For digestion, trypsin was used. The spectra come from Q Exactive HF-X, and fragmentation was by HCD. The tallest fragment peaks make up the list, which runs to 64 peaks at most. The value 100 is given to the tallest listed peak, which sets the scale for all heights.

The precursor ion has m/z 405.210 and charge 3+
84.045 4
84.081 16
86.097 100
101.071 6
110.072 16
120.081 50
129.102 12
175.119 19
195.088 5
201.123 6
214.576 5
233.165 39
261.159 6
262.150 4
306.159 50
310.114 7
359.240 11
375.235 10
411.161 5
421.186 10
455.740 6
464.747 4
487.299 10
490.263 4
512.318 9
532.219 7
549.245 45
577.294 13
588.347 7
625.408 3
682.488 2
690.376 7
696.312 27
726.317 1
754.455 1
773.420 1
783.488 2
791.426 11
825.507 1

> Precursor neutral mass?
1212.608 Da, which is the difference m/z − 1.00728 multiplied by 3.

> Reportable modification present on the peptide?
No, nothing to report.

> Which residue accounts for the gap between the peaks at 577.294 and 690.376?
With a residue mass of 113.084, leucine or isoleucine (L/I) matches the gap of 113.082.

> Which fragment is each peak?
175.119 is y1, 262.150 is y2, 375.235 is y3, 490.263 is y4, 577.294 is y5, 690.376 is y6, 791.426 is y7, 464.747 is y8²⁺, 773.420 is y7-H2O, 455.740 is y8-H2O²⁺, 201.123 is a2, 310.114 is internal-DGH, 411.161 is internal-DGHT, 86.097 is Imm-L/I, 110.072 is Imm-H

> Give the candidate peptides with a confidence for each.
LDGHTISDLSR (confidence 99%)

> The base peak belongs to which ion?
m/z 86.097 is Imm-L/I: the immonium ion of leucine or isoleucine.